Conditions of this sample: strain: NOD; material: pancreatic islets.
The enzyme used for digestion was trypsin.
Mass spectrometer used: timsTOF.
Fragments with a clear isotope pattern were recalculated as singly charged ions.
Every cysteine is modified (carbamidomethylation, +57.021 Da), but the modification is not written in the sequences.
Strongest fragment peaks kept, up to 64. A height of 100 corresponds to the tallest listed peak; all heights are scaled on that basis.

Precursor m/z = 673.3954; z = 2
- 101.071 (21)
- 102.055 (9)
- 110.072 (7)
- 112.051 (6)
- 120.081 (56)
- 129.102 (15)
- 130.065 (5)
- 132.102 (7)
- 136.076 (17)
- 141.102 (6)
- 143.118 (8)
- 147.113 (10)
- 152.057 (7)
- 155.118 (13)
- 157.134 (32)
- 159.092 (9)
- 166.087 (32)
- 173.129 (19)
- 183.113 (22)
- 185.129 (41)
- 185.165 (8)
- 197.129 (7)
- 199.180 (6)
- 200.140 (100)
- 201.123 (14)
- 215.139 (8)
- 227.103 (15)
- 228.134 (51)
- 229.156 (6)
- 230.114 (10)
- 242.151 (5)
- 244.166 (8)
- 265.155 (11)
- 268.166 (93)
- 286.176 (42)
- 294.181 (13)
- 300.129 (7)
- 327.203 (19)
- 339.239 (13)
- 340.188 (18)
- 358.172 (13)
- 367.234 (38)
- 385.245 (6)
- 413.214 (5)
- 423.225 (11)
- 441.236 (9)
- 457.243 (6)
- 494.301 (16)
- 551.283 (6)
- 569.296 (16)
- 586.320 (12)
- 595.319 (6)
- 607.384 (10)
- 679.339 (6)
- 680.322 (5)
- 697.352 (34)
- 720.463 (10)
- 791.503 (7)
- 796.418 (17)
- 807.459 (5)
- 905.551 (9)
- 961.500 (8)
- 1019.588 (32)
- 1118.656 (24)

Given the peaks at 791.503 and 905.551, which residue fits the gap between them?
That is a gap of 114.048, so it matches asparagine (N) (residue mass 114.043).

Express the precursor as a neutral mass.
By the relation M = (m/z − 1.00728) × 2, M is 1344.776 Da.

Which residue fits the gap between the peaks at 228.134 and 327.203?
Gap of 99.069 observed, consistent with residue mass 99.068 for valine (V).

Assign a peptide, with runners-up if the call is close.
NLVNNALLSIFK
ID confidence: 0.99

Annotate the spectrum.
immonium F	120.081
y1-H2O	129.102
y1	147.113
a2	200.140
b2	228.134
y2	294.181
int NNA	300.129
b3	327.203
int ALLS	385.245
int NNAL	413.214
y4	494.301
y5	607.384
y6	720.463
y7	791.503
y8	905.551
y9	1019.588
y10	1118.656

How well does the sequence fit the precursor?
Calc. m/z 673.3955, error -0.2 ppm.

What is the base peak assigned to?
The peak at m/z 200.140 comes from a2, that is, the first 2 residues (NL), charge 1+, minus CO.

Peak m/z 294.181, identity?
At m/z 294.181 the ion is y2, which denotes the last 2 residues (FK), charge 1+.

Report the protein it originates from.
Apoptosis inhibitor 5 (Api5, O35841), residues 115 to 126.